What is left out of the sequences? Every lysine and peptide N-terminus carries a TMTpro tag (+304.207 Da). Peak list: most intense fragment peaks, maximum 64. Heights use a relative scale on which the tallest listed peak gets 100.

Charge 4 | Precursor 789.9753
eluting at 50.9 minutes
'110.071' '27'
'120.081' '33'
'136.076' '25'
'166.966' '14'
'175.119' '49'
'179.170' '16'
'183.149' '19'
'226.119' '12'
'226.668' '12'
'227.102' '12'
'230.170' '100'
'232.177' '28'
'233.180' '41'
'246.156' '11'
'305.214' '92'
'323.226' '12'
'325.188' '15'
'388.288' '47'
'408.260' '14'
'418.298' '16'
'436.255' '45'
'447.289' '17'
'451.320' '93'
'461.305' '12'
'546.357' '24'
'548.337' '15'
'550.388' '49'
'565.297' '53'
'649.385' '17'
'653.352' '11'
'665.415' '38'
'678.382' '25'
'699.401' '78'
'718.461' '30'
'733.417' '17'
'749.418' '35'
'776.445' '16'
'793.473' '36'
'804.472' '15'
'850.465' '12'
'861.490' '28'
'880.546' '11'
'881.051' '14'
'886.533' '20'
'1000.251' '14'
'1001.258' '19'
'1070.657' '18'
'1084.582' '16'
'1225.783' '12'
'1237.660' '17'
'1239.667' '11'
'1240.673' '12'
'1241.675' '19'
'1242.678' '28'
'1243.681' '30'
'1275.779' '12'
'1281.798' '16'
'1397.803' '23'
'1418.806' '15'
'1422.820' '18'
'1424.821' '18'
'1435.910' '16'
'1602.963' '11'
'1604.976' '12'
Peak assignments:
- y1, 451.320
- y2, 550.388
- y3, 665.415
- y4, 793.473
- y5, 1225.783
- y7, 1435.910
- y7^2+, 718.461
- y10^2+, 880.546
- b1, 436.255
- b2, 565.297
- b3, 678.382
- b4, 749.418
- b5, 850.465
- b7, 1397.803
- b7^2+, 699.401
- b9^2+, 804.472
- b10^2+, 861.490
- y4-NH3, 776.445
- a1, 408.260
- int PLN, 325.188
- int TKD, 649.385
- int PIKQD, 886.533
- cleaved tag, 305.214
- y10^2+ isotope, 881.051
Proposed peptide: MEIATKDPLNPIKQDVK, probability 99%
Elemental formula: C117[13C]28H246N26[15N]8O39S; Calculated mass: 3155.8734 Da; Intensity explained: 48%; Bond coverage: 13 of 16; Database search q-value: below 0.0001; From protein: Inorganic pyrophosphatase (PPA1, Q15181); Species: Homo sapiens; Neutral mass: 3155.872 Da; Stretches of unproven order: K6-D7, P8-L9, P11-I12

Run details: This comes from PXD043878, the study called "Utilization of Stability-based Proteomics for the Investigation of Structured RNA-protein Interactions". Organism: Homo sapiens. Experimental condition: strain: LNCaP; material: nuclear lysate. Digest: trypsin. MS instrument: Orbitrap Exploris 480 | fragmentation: HCD.